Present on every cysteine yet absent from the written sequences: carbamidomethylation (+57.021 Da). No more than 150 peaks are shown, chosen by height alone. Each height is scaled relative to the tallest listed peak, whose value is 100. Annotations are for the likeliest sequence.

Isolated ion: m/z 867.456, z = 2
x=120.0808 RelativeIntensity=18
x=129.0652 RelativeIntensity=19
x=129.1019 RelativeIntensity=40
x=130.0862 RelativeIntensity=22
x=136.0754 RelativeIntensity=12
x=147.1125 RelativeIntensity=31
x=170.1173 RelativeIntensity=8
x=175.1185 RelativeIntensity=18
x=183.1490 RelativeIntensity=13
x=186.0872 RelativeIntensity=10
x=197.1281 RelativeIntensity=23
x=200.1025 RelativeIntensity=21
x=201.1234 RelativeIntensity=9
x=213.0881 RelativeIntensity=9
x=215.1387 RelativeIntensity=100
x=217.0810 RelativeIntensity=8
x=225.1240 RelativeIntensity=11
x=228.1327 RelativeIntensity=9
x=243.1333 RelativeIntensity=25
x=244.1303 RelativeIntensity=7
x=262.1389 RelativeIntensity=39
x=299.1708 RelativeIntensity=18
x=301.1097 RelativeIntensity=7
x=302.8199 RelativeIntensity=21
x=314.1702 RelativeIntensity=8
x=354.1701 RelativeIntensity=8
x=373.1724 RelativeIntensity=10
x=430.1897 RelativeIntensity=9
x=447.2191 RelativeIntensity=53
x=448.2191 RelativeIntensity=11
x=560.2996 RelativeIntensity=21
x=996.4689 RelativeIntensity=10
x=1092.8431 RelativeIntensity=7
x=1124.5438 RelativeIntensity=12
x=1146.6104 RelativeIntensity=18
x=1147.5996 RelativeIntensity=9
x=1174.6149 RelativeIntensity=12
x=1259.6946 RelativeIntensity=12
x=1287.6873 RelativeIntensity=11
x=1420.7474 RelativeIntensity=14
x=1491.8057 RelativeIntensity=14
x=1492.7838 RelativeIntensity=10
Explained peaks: y1 +K 147.1125, y2 +D 262.1389, y4 +GQ 447.2191, y5 +I 560.2996, y12 1420.7474, b2 +EI 243.1333, b3 +A 314.1702, b10 1174.6149, b11 +I 1287.6873, y1-H2O 129.1019, y1-NH3 130.0862, y2-H2O 244.1303, y3-NH3 373.1724, y4-NH3 430.1897, b2-H2O 225.1240, a2 215.1387, a10 1146.6104, a11 1259.6946, internal GQ 186.0872, internal SE 217.0810, internal IGQ 299.1708, F immonium 120.0808, y4 13C 448.2191
Candidate: EIASELDRFIIGQDK
Match probability: 0.90
Molecular formula: C76H124N20O26
Calculated monoisotopic mass: 1732.8996 Da
Intensity explained: 68%
Bonds covered: 6 of 14
Precursor neutral mass: 1732.897 Da

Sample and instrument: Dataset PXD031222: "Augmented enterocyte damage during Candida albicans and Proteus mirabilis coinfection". The study's record names Candida albicans and Proteus mirabilis HI4320. Sample conditions: strain: HI4320; medium: KBM cell culture medium; treatment: none (unconditioned medium); time: 5 h. Digestion of the proteins employed trypsin. Acquired on Q Exactive HF.